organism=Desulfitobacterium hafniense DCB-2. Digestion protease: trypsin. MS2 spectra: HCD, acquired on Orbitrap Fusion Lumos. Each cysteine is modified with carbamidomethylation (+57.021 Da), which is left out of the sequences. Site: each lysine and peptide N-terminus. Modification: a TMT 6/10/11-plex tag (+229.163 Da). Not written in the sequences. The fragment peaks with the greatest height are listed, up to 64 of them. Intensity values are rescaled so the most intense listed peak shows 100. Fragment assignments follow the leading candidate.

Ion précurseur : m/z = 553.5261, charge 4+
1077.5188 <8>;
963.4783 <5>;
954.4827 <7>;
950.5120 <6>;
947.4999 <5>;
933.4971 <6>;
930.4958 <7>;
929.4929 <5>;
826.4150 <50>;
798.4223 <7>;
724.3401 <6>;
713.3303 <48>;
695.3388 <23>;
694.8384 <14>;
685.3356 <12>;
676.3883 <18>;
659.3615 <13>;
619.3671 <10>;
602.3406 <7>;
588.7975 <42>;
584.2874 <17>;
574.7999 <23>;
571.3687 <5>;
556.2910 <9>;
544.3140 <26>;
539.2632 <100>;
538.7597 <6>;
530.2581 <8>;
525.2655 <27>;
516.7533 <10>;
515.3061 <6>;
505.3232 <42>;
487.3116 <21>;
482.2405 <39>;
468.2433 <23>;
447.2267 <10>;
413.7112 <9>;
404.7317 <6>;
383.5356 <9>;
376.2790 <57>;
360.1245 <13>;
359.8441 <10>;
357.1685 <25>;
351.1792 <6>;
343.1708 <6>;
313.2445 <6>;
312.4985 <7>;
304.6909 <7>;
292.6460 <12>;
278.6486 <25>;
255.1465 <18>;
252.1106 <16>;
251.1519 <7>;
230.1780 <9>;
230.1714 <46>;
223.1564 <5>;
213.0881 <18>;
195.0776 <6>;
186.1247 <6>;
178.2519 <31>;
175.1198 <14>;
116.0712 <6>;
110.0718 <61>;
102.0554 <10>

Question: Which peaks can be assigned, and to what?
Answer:
- 539.2632: b7++
- 110.0718: immonium H
- 376.2790: y1
- 826.4150: b5
- 713.3303: b4
- 230.1714: cleaved tag
- 505.3232: y2
- 588.7975: b8++
- 482.2405: b6++
- 357.1685: b4++
- 695.3388: b10++ isotope
- 487.3116: y2-H2O
- 676.3883: y4
- 213.0881: internal-PD
- 584.2874: b3
- 252.1106: internal-HN
- 694.8384: b10++
- 659.3615: y4-NH3
- 360.1245: internal-PDM(+15.99)
- 685.3356: a4
- 292.6460: b3++
- 619.3671: y3
- 359.8441: b7+++
- 447.2267: b2
- 102.0554: immonium E
- 413.7112: b5++
- 556.2910: a3
- 1077.5188: b7
- 530.2581: b7-H2O++
- 798.4223: a5
- 602.3406: y3-NH3
- 251.1519: internal-LH
- 351.1792: internal-HNV
- 223.1564: internal-LH-CO
- 963.4783: b6

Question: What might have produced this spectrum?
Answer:
#1 GCHELHNVPDM(+15.99)GNEK: 0.99

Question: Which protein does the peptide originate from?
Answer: 4Fe-4S ferredoxin iron-sulfur binding domain protein (Dhaf_0259, B8G0Q8), residues 71 to 85.

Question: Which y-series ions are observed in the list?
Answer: y1, y2, y3 and y4.

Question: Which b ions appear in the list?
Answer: b2, b3, b4, b5, b6, b7, b8 and b10.

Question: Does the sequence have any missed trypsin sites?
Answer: Zero missed sites.